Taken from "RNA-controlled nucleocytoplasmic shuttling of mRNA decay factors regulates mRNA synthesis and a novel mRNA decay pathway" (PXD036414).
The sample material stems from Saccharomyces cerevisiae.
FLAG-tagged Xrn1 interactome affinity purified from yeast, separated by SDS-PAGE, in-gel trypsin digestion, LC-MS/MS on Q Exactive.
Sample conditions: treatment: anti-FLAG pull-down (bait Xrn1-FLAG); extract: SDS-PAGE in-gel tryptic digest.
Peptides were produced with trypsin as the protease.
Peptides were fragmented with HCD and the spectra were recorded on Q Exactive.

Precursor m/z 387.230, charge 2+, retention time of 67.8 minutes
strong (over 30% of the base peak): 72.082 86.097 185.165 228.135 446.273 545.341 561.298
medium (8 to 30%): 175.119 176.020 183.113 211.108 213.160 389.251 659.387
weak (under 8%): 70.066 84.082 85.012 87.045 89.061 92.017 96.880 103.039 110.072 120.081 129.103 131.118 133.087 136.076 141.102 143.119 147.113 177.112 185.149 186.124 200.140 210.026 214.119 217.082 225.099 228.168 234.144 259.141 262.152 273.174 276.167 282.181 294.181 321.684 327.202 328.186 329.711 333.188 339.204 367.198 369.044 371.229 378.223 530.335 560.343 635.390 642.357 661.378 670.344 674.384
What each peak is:
72.082 imm(V)
86.097 imm(L/I)
175.119 y(1)
185.165 a(2)
213.160 b(2)
262.152 y(2)
328.186 b(3)
333.188 y(3)
378.223 p-H2O++
446.273 y(4)
561.298 y(5)
674.384 y(6)
Candidate sequences:
1. VLDLASR | 0.99
Modified residues: none
Theoretical neutral mass: 772.4443 Da
Matched intensity: 55%
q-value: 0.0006
Source protein: ATP-dependent RNA helicase DHH1 (DHH1, P39517)
Species: Saccharomyces cerevisiae
Residues the ladder does not order: none